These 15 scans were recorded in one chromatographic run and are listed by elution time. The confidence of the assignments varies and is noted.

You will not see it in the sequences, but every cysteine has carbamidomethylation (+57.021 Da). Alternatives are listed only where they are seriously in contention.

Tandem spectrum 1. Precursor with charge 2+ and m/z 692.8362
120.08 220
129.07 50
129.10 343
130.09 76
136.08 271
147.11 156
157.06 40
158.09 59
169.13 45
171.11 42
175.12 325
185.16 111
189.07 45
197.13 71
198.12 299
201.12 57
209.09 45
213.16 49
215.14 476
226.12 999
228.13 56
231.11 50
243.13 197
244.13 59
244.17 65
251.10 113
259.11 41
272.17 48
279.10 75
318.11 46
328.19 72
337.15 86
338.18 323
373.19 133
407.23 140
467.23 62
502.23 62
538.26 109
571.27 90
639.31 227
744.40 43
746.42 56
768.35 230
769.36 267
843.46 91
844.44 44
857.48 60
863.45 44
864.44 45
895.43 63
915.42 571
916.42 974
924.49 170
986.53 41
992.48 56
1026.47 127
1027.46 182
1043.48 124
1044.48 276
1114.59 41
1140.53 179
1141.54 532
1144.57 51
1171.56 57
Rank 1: LEPQFETAEYR at M+2 (99%)
Assigned peaks:
- 120.08: imm F
- 136.08: imm Y
- 158.09: y1-NH3
- 175.12: y1
- 198.12: internal PQ-CO
- 215.14: a2
- 226.12: internal PQ
- 243.13: b2
- 338.18: y2
- 373.19: internal PQF
- 467.23: y3
- 502.23: internal EPQF
- 538.26: y4
- 639.31: y5
- 768.35: y6
- 769.36: y6 isotope
- 915.42: y7
- 916.42: y7 isotope
- 1043.48: y8
- 1044.48: y8 isotope
- 1140.53: y9
- 1141.54: y9 isotope

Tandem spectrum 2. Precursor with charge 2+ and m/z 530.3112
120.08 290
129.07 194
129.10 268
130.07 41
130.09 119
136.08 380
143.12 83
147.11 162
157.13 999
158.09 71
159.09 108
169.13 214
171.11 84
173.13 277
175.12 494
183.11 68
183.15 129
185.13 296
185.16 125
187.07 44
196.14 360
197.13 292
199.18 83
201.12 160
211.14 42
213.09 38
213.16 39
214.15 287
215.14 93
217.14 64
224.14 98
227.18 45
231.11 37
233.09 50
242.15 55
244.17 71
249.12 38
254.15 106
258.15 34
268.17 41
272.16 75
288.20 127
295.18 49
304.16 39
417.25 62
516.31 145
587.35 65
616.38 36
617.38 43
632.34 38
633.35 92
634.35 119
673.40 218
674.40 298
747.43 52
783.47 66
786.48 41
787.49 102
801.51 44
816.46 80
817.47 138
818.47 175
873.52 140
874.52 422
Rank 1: QIALDVIER at M+3 (40%); or QIAIDVIER at M+3 (40%)
The I/L forms fit the peaks equally well.
Assigned peaks for the leading candidate:
- 158.09: y1-NH3
- 175.12: y1
- 214.15: a2
- 224.14: b2-H2O
- 242.15: b2
- 295.18: b3-H2O
- 304.16: y2
- 417.25: y3
- 516.31: y4

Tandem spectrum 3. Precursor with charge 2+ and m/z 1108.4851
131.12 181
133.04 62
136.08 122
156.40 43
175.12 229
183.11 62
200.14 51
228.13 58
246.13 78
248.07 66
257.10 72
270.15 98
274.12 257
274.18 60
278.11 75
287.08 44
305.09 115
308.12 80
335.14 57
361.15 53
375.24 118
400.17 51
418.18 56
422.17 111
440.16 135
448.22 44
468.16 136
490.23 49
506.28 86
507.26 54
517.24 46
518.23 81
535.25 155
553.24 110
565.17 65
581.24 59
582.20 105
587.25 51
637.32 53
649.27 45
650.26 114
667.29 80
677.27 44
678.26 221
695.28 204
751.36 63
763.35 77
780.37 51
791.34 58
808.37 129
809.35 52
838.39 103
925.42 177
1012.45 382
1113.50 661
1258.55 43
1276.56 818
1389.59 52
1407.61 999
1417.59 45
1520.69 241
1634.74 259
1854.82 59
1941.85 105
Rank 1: ICSGYNIMYTSSSNMMTVR at M+1 (99%)
Assigned peaks:
- 133.04: imm C(cam)
- 136.08: imm Y
- 175.12: y1
- 200.14: internal NI-CO
- 228.13: internal NI
- 246.13: a2
- 248.07: internal CS
- 274.12: b2
- 278.11: internal YN
- 287.08: internal CSG-H2O
- 305.09: internal CSG
- 308.12: internal SGY
- 335.14: internal GYN
- 361.15: b3
- 375.24: y3
- 400.17: b4-H2O
- 418.18: b4
- 422.17: internal SGYN
- 448.22: internal GYNI
- 468.16: internal CSGY
- 506.28: y4
- 553.24: a5
- 581.24: b5
- 637.32: y5
- 667.29: a6
- 677.27: b6-H2O
- 678.26: b6-NH3
- 695.28: b6
- 751.36: y6
- 780.37: a7
- 791.34: b7-NH3
- 808.37: b7
- 809.35: y14-NH3^2
- 838.39: y7
- 925.42: y8
- 1012.45: y9
- 1113.50: y10
- 1258.55: y11-H2O
- 1276.56: y11
- 1389.59: y12-H2O
- 1407.61: y12
- 1520.69: y13
- 1634.74: y14
- 1854.82: y16
- 1941.85: y17

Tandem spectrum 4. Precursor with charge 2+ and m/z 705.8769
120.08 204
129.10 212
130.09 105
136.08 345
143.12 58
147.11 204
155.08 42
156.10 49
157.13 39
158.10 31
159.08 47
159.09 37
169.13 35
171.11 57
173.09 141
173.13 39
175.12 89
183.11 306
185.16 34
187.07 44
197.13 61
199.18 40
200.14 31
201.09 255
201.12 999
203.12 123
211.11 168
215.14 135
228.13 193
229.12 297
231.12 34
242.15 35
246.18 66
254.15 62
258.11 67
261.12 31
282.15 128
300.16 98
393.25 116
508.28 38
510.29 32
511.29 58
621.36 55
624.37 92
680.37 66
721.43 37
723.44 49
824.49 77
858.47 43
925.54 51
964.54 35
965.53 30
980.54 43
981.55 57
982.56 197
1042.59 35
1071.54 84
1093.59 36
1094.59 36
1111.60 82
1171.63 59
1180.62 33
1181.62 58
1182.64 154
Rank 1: EVAEGTTVLDFVK at M+3 (99%)
Assigned peaks:
- 120.08: imm F
- 129.10: y1-H2O
- 130.09: y1-NH3
- 147.11: y1
- 201.12: a2
- 211.11: b2-H2O
- 229.12: b2
- 246.18: y2
- 258.11: internal AEG
- 282.15: b3-H2O
- 300.16: b3
- 393.25: y3
- 508.28: y4
- 621.36: y5

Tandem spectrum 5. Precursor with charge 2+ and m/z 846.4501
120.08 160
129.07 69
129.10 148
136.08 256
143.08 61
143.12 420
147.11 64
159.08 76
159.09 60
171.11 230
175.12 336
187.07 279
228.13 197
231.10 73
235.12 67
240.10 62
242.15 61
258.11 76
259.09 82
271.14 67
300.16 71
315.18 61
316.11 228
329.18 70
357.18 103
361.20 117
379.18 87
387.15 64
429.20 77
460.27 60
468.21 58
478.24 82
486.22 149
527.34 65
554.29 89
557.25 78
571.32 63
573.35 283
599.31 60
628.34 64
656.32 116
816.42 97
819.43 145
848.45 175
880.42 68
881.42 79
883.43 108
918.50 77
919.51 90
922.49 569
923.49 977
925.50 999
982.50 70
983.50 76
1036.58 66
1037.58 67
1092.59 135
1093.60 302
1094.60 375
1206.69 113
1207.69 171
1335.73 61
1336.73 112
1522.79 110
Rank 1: AVGEELGIPHDLVWR at M+1 (99%)
Assigned peaks:
- 143.12: a2
- 159.09: imm W
- 171.11: b2
- 175.12: y1
- 228.13: b3
- 300.16: internal ELG
- 316.11: internal GEE
- 329.18: a4
- 357.18: b4
- 361.20: y2
- 429.20: internal GEEL
- 468.21: b5-H2O
- 486.22: b5
- 573.35: y4
- 599.31: b6
- 656.32: b7
- 848.45: b9-H2O
- 922.49: y7
- 923.49: y7 isotope
- 1092.59: y9
- 1093.60: y9 isotope
- 1094.60: y9 2nd isotope

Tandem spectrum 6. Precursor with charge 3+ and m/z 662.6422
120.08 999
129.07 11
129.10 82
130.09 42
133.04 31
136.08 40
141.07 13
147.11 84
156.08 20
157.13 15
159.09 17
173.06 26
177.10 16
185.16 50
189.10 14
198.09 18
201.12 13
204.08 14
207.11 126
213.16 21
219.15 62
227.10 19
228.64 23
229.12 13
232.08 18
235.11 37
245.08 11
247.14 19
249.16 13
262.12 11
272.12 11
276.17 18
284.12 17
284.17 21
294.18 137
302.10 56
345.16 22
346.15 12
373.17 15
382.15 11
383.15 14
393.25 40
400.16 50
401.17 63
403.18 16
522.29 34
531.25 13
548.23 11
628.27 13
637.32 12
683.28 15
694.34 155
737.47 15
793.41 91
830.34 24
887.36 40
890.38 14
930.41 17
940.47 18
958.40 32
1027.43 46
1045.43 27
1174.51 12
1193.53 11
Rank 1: FDHPEGFGASFVGDQ(deam)VFK at M+1 (90%)
Assigned peaks:
- 120.08: imm F
- 129.07: internal GA
- 129.10: y1-H2O
- 130.09: y1-NH3
- 147.11: y1
- 173.06: internal GD
- 201.12: internal Q(deam)V-CO
- 219.15: internal FV-CO
- 227.10: internal PE
- 229.12: internal Q(deam)V
- 235.11: a2
- 245.08: internal DQ(deam)
- 247.14: internal FV
- 262.12: internal GFG
- 272.12: internal VGD
- 276.17: y2-H2O
- 284.12: internal PEG
- 294.18: y2
- 302.10: internal GDQ(deam)
- 382.15: b3-H2O
- 393.25: y3
- 400.16: b3
- 401.17: internal VGDQ(deam)
- 522.29: y4
- 637.32: y5
- 683.28: b6
- 694.34: y6
- 793.41: y7
- 830.34: b7
- 887.36: b8
- 930.41: a9
- 940.47: y8
- 958.40: b9
- 1027.43: b10-H2O
- 1045.43: b10
- 1174.51: b11-H2O

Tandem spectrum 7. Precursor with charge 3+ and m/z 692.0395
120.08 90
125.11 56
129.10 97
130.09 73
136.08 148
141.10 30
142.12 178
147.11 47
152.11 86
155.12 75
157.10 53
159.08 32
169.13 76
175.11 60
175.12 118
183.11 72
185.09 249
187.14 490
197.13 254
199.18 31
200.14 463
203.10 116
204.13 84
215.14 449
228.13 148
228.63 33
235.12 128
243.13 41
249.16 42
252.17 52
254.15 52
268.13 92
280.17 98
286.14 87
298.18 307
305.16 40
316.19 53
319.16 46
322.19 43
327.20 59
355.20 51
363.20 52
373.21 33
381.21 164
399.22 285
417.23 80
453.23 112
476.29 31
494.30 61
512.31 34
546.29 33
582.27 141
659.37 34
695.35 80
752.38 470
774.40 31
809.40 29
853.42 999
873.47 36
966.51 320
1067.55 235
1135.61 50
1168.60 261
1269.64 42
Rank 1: NLVYTPHIYVVDLNIDGK at M+1 (90%)
Assigned peaks:
- 129.10: y1-H2O
- 130.09: y1-NH3
- 136.08: imm Y
- 147.11: y1
- 200.14: a2
- 204.13: y2
- 228.13: b2
- 319.16: y3
- 327.20: b3
- 546.29: y5
- 659.37: y6
- 774.40: y7
- 873.47: y8
- 1135.61: y10

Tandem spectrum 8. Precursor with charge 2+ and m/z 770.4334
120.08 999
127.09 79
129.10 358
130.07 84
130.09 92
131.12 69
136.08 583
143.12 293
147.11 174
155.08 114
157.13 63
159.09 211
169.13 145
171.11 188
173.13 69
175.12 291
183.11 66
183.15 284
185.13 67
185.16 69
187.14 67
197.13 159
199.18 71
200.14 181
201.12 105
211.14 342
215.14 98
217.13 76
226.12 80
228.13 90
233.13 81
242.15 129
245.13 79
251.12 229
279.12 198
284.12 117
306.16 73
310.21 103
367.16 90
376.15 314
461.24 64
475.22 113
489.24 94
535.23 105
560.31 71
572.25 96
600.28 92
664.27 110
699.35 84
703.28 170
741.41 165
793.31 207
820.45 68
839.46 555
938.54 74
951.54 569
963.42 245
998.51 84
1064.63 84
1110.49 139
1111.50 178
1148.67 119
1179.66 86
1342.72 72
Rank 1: VPYDLPLPAGLMPR at M+1 (75%)
Assigned peaks:
- 136.08: imm Y
- 169.13: a2
- 175.12: y1
- 197.13: b2
- 226.12: internal PAG
- 242.15: internal AGL
- 376.15: internal PYD
- 475.22: b4
- 489.24: internal PYDL
- 741.41: y7
- 951.54: y9
- 1064.63: y10
- 1179.66: y11
- 1342.72: y12

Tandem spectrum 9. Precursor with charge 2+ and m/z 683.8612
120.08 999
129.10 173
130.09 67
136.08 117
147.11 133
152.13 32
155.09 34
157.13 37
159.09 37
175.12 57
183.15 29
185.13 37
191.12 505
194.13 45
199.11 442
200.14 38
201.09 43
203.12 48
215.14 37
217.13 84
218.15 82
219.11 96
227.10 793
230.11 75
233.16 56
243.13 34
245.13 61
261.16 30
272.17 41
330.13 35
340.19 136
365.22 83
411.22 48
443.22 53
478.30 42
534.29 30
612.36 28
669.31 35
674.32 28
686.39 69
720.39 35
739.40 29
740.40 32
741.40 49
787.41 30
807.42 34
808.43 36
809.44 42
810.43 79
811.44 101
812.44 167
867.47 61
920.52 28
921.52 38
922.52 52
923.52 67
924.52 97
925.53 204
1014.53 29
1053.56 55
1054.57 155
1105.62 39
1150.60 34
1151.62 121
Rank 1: AFPEIAEELFAK at M+2 (85%)
Assigned peaks:
- 120.08: imm F
- 129.10: y1-H2O
- 130.09: y1-NH3
- 147.11: y1
- 191.12: a2
- 200.14: y2-H2O
- 218.15: y2
- 219.11: b2
- 330.13: internal AEE
- 340.19: internal PEI
- 365.22: y3
- 411.22: internal PEIA
- 443.22: internal EIAE
- 478.30: y4
- 669.31: internal PEIAEE
- 807.42: y7
- 808.43: y7 isotope
- 809.44: y7 2nd isotope
- 920.52: y8
- 921.52: y8 isotope
- 922.52: y8 2nd isotope

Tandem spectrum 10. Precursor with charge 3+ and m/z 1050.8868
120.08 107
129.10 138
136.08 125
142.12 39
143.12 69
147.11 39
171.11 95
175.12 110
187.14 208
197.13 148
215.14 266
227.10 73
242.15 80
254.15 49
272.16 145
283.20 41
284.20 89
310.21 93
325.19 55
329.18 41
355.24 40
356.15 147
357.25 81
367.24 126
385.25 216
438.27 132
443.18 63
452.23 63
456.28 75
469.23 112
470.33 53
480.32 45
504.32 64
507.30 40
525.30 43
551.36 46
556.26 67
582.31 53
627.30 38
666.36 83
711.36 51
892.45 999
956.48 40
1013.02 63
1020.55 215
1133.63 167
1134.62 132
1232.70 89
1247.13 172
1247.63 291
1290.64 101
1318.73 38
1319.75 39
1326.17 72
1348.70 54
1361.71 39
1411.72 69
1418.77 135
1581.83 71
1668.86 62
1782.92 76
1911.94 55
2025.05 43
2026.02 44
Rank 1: ITIGLASPEEILENSYGEVLKPETINYR at M+2 (99%)
Assigned peaks:
- 136.08: imm Y
- 143.12: internal IG-CO
- 171.11: internal IG
- 175.12: y1
- 187.14: a2
- 197.13: b2-H2O
- 215.14: b2
- 227.10: internal PE
- 242.15: internal GLA
- 254.15: internal TIG-H2O
- 272.16: internal TIG
- 284.20: internal IGL
- 310.21: b3-H2O
- 329.18: internal TIN
- 356.15: internal PEE
- 357.25: a4
- 367.24: b4-H2O
- 385.25: b4
- 443.18: internal SPEE
- 452.23: y3
- 469.23: internal PEEI
- 480.32: b5-H2O
- 551.36: b6-H2O
- 582.31: internal PEEIL
- 666.36: y5
- 711.36: internal PEEILE
- 892.45: y7
- 956.48: y16^2
- 1013.02: y17^2
- 1020.55: y8
- 1133.63: y9
- 1232.70: y10
- 1247.13: y21^2
- 1247.63: y21^2 isotope
- 1290.64: y22^2
- 1326.17: y23^2
- 1418.77: y12
- 1581.83: y13
- 1668.86: y14
- 1782.92: y15
- 1911.94: y16

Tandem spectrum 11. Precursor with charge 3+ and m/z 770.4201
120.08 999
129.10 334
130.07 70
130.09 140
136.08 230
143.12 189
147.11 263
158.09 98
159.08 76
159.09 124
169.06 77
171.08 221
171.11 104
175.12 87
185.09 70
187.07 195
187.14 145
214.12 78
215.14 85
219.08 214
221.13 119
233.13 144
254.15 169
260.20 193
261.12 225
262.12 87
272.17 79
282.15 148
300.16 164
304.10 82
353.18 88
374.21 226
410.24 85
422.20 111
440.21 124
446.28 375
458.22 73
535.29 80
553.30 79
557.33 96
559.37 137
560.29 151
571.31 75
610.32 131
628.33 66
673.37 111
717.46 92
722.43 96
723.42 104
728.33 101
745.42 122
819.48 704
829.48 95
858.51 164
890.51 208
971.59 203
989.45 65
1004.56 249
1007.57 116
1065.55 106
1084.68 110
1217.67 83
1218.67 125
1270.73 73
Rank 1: EGLASLGLTTFGGVNAPYIWLK at M+2 (99%)
Assigned peaks:
- 120.08: imm F
- 129.10: y1-H2O
- 130.09: y1-NH3
- 136.08: imm Y
- 143.12: internal GL-CO
- 147.11: y1
- 159.08: a2
- 159.09: imm W
- 169.06: b2-H2O
- 171.11: internal GL
- 187.07: b2
- 187.14: internal LT-CO
- 214.12: internal VN
- 215.14: internal LT
- 233.13: internal PY-CO
- 260.20: y2
- 261.12: internal PY
- 262.12: internal FGG
- 282.15: b3-H2O
- 300.16: b3
- 353.18: b4-H2O
- 374.21: internal PYI
- 410.24: y6^2
- 440.21: b5-H2O
- 446.28: y3
- 458.22: b5
- 553.30: b6-H2O
- 560.29: internal PYIW
- 571.31: b6
- 610.32: b7-H2O
- 628.33: b7
- 673.37: internal PYIWL
- 722.43: y5
- 819.48: y6
- 890.51: y7
- 1004.56: y8
- 1217.67: y11
- 1218.67: y11 isotope

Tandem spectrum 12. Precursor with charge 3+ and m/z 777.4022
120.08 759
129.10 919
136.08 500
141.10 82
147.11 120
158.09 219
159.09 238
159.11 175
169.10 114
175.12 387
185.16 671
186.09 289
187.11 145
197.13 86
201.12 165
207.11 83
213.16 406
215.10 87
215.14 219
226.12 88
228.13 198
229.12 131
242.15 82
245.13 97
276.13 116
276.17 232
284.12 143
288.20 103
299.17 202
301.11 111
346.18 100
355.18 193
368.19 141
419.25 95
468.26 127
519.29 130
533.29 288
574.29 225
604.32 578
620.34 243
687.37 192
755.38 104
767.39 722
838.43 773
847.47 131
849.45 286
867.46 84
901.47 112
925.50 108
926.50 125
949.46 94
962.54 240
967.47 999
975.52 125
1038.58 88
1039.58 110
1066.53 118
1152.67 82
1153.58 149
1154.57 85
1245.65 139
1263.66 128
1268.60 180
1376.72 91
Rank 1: FKPFTVEIVDSVEAYANMLR at M+1 (99%)
Assigned peaks:
- 120.08: imm F
- 136.08: imm Y
- 158.09: y1-NH3
- 159.11: internal SV-CO
- 169.10: internal SV-H2O
- 175.12: y1
- 185.16: internal IV-CO
- 186.09: internal AN
- 187.11: internal SV
- 201.12: internal TV
- 213.16: internal IV
- 215.10: internal VD
- 229.12: internal VE
- 245.13: internal PF
- 276.17: b2
- 288.20: y2
- 419.25: y3
- 533.29: y4
- 574.29: internal PFTVE
- 604.32: y5
- 687.37: internal PFTVEI
- 767.39: y6
- 838.43: y7
- 849.45: b7
- 949.46: y8-H2O
- 962.54: b8
- 967.47: y8
- 1066.53: y9
- 1245.65: b11-H2O
- 1263.66: b11
- 1268.60: y11

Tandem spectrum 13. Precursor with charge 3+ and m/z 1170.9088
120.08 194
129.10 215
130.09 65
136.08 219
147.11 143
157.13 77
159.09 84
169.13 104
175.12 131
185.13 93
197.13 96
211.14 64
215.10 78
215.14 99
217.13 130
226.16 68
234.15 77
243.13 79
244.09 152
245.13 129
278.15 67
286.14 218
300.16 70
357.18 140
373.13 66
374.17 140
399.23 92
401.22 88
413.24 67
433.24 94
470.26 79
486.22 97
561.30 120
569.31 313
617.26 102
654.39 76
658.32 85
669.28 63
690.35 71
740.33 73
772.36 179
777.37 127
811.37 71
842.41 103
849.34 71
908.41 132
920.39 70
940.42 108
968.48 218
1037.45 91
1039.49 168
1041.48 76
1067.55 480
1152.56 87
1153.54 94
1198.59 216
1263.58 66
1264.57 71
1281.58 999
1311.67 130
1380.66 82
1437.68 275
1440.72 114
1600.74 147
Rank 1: ASIRDDNPVVMLENELLYGVPFEMSEQAQSK at M+1 (99%)
Assigned peaks:
- 120.08: imm F
- 129.10: y1-H2O
- 130.09: y1-NH3
- 136.08: imm Y
- 147.11: y1
- 169.13: internal PV-CO
- 197.13: internal PV
- 215.14: internal LE-CO
- 217.13: internal PF-CO
- 234.15: y2
- 243.13: internal LE
- 244.09: internal EN
- 245.13: internal PF
- 357.18: internal LEN
- 374.17: internal MLE
- 401.22: internal GVPF
- 433.24: y4
- 470.26: internal NELL
- 486.22: internal LENE
- 561.30: y5
- 658.32: b6
- 690.35: y6
- 772.36: b7
- 777.37: y7
- 842.41: b15^2
- 908.41: y8
- 968.48: b9
- 1037.45: y9
- 1067.55: b10
- 1198.59: b11
- 1263.58: y11-H2O
- 1264.57: y11-NH3
- 1281.58: y11
- 1311.67: b12
- 1380.66: y12
- 1437.68: y13
- 1440.72: b13
- 1600.74: y14

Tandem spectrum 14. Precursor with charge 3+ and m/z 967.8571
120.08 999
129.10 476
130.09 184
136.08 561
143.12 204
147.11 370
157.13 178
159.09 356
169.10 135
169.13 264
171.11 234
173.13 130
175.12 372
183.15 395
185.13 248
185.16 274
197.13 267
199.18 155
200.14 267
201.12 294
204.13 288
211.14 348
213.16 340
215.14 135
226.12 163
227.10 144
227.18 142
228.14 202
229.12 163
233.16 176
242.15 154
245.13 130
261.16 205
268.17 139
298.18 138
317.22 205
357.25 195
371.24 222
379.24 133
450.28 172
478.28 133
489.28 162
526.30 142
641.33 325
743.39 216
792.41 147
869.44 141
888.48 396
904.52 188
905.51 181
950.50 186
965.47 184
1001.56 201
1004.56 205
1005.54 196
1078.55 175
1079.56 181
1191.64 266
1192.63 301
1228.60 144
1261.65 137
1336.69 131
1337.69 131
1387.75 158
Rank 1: GLLGHSDADVLLHAISDALLGSAALGDIGK at M+2 (90%)
Assigned peaks:
- 129.10: y1-H2O
- 130.09: y1-NH3
- 143.12: a2
- 147.11: y1
- 171.11: b2
- 204.13: y2
- 242.15: internal ALG
- 317.22: y3
- 450.28: a5
- 478.28: b5
- 888.48: y10
- 965.47: b10
- 1001.56: y11
- 1078.55: b11
- 1079.56: b11 isotope
- 1191.64: b12
- 1387.75: y15

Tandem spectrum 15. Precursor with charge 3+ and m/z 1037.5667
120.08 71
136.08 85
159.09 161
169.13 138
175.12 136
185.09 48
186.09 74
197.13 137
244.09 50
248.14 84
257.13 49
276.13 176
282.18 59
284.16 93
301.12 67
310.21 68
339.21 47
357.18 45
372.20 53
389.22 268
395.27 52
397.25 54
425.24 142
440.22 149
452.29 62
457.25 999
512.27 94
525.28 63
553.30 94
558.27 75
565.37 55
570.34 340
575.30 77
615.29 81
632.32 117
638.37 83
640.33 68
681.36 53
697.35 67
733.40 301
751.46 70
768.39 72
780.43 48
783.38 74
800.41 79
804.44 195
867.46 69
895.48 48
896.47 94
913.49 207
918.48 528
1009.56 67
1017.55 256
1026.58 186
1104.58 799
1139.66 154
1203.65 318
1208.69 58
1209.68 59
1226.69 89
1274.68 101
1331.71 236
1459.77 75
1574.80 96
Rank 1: QFLWGPALLISPVLDQGAVSVNAYLPNAR at M+1 (99%)
Assigned peaks:
- 120.08: imm F
- 136.08: imm Y
- 159.09: imm W
- 169.13: internal PV-CO
- 175.12: y1
- 185.09: internal SP
- 186.09: internal QG
- 197.13: internal PV
- 244.09: internal DQ
- 248.14: a2
- 257.13: internal QGA
- 276.13: b2
- 282.18: internal PAL
- 284.16: internal SPV
- 301.12: internal DQG
- 310.21: internal PVL
- 357.18: internal LDQ
- 389.22: b3
- 395.27: internal PALL
- 397.25: internal ISPV
- 425.24: internal PVLD
- 440.22: y4-NH3
- 457.25: y4
- 553.30: internal PVLDQ
- 558.27: b4-NH3
- 570.34: y5
- 575.30: b4
- 615.29: b5-NH3
- 632.32: b5
- 733.40: y6
- 783.38: b7-NH3
- 800.41: b7
- 804.44: y7
- 895.48: b8-H2O
- 896.47: b8-NH3
- 913.49: b8
- 918.48: y8
- 1017.55: y9
- 1026.58: b9
- 1104.58: y10
- 1139.66: b10
- 1203.65: y11
- 1208.69: b11-H2O
- 1209.68: b11-H2O isotope
- 1226.69: b11
- 1274.68: y12
- 1331.71: y13
- 1459.77: y14
- 1574.80: y15

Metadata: Proteolysis was carried out with trypsin. Peptides were fragmented with HCD and the spectra were recorded on Q Exactive HF.